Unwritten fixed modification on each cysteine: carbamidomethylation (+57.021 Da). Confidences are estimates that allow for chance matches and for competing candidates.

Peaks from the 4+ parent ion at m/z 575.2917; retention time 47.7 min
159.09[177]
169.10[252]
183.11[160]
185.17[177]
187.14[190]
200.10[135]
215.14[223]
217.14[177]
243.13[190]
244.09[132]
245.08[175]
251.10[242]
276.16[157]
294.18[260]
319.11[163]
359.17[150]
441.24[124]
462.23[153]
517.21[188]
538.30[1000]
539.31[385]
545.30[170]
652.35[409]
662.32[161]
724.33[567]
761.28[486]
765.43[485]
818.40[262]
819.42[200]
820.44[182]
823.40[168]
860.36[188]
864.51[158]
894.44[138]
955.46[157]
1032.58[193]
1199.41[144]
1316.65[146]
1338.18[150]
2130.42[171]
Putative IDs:
1. DYKPYGVAQDEPAVLNPFFK (high, 99%)
Modifications: none | Calculated mass: 2297.1368 Da | Bond coverage: 10 of 19 | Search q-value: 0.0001 | Observed mass: 2297.138 Da | Order taken from the database: D1-G6, Q9-E11, P12-A13, F19-K20
Fragment assignments:
159.09[177] [unassigned]
169.10[252] [internal PA]
183.11[160] [unassigned]
185.17[177] [unassigned]
187.14[190] [unassigned]
200.10[135] [internal AQ]
215.14[223] [unassigned]
217.14[177] [unassigned]
243.13[190] [unassigned]
244.09[132] [internal QD]
245.08[175] [internal DE]
251.10[242] [a2]
276.16[157] [unassigned]
294.18[260] [y2]
319.11[163] [unassigned]
359.17[150] [internal NPF]
441.24[124] [y3]
462.23[153] [unassigned]
517.21[188] [unassigned]
538.30[1000] [y4]
539.31[385] [unassigned]
545.30[170] [unassigned]
652.35[409] [y5]
662.32[161] [unassigned]
724.33[567] [b6]
761.28[486] [unassigned]
765.43[485] [y6]
818.40[262] [unassigned]
819.42[200] [unassigned]
820.44[182] [unassigned]
823.40[168] [b7]
860.36[188] [unassigned]
864.51[158] [y7]
894.44[138] [b8]
955.46[157] [unassigned]
1032.58[193] [y9]
1199.41[144] [unassigned]
1316.65[146] [unassigned]
1338.18[150] [unassigned]
2130.42[171] [unassigned]

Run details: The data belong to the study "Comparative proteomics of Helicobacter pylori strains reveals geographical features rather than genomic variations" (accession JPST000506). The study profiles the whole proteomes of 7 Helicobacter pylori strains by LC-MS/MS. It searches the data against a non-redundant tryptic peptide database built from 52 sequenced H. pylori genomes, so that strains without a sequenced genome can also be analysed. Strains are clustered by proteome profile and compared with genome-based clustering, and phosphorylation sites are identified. Recorded for this sample: organism: Helicobacter pylori. Cleavage enzyme: trypsin.